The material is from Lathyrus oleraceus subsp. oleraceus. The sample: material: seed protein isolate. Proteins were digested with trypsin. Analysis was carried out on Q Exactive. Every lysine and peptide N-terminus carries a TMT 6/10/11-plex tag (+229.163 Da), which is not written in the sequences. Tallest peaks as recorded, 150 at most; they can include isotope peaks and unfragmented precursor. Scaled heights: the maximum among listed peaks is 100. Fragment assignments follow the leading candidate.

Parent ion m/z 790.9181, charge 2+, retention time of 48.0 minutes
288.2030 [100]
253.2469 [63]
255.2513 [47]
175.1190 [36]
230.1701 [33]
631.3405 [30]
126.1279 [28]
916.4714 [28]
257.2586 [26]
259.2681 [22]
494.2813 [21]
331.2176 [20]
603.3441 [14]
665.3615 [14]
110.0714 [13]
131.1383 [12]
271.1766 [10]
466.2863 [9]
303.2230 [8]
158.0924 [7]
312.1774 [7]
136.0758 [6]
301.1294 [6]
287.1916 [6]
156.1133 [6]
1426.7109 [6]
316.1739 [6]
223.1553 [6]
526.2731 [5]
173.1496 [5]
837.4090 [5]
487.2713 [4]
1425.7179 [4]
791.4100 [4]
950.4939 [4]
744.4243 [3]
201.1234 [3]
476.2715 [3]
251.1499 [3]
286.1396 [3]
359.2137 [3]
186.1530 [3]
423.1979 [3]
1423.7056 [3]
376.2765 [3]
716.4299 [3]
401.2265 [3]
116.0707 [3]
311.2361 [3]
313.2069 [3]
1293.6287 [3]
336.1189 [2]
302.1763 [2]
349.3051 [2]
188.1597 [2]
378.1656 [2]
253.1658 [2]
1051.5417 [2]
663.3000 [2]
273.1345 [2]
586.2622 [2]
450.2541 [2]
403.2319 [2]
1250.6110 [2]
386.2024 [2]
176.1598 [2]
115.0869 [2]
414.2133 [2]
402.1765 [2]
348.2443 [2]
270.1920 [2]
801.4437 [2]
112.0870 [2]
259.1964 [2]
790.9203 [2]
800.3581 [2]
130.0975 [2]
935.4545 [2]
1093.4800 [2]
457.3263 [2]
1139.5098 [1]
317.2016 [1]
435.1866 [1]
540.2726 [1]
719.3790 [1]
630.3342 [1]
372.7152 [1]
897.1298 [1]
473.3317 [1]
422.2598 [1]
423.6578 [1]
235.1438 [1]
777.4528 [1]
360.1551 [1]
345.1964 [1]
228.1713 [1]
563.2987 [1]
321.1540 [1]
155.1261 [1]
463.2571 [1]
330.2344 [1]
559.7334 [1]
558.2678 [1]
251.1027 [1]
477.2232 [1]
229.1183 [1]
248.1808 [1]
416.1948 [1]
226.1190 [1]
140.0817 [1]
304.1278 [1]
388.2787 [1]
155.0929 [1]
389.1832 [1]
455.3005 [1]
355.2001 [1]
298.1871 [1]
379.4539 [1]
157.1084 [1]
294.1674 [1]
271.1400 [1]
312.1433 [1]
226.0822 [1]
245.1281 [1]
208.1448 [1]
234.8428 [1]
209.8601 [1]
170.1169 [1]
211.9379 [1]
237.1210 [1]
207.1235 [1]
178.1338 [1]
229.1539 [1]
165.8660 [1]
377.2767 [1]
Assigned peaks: y2 = 288.2030 | y1 = 175.1190 | tag ion = 230.1701 | b3 = 631.3405 | tag reporter = 126.1279 | b6 = 916.4714 | b2 = 494.2813 | b1 = 331.2176 | a3 = 603.3441 | y5 = 665.3615 | immonium H = 110.0714 | tag reporter = 131.1383 | y2-NH3 = 271.1766 | a2 = 466.2863 | a1 = 303.2230 | y1-NH3 = 158.0924 | immonium Y = 136.0758 | int(YH) = 301.1294 | int(HI-CO) = 223.1553 | y7 = 837.4090 | y8 = 950.4939 | b4 = 744.4243 | int(DI-CO) = 201.1234 | b2-H2O = 476.2715 | int(HI) = 251.1499 | int(IGD) = 286.1396 | int(HIGD) = 423.1979 | a4 = 716.4299 | b5^2 = 401.2265 | b9 = 1293.6287 | int(GDY) = 336.1189 | int(DYV) = 378.1656 | int(YH-CO) = 273.1345 | y3 = 403.2319 | y10 = 1250.6110 | y3-NH3 = 386.2024 | int(YHI) = 414.2133 | y2-H2O = 270.1920 | b5 = 801.4437 | immonium R-NH3 = 112.0870 | parent^2 = 790.9203 | int(GDYV) = 435.1866 | b7^2 = 540.2726 | int(DI) = 229.1183 | y1-H2O = 157.1084
Sequences that fit:
1. TYHIGDYVDIR, confident
Modifications: only the fixed ones
Elemental formula: C69[13C]4H110N17[15N]O21
Theoretical neutral mass: 1579.8197 Da
Precursor error: +1.2 ppm
Backbone bonds with an ion: 10 of 10
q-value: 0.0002
Residues whose order the peaks leave open: none